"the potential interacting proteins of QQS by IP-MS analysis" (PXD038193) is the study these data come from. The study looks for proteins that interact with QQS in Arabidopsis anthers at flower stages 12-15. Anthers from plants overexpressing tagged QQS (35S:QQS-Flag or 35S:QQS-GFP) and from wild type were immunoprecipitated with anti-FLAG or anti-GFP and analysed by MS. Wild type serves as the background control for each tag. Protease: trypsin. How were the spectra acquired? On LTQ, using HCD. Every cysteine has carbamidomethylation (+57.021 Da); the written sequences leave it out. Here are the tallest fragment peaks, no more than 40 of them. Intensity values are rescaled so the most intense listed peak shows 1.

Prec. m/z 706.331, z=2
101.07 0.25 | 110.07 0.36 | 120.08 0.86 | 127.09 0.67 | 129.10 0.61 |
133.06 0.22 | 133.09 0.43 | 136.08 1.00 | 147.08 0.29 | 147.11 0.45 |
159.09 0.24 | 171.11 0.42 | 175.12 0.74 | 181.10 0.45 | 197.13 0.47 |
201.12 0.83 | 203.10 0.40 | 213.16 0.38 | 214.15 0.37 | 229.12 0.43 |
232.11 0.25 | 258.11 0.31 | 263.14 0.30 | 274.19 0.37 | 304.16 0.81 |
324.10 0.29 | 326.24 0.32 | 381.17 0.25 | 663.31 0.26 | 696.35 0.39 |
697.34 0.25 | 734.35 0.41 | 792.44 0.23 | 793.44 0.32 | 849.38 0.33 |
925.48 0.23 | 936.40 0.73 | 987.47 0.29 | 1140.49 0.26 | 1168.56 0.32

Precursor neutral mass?
1410.647 Da, obtained as 2 × (m/z − 1.00728).

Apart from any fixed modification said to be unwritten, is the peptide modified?
No modifications to list.

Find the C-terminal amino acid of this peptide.
The residue is arginine (R).

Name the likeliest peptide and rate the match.
IGTGFSDAMLDER
Estimated confidence: 99%
Competing matches: -

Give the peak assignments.
y1 175.12; y2 304.16; y5 663.31; y6 734.35; y7 849.38; y8 936.40; y10 1140.49; b2 171.11; imm F 120.08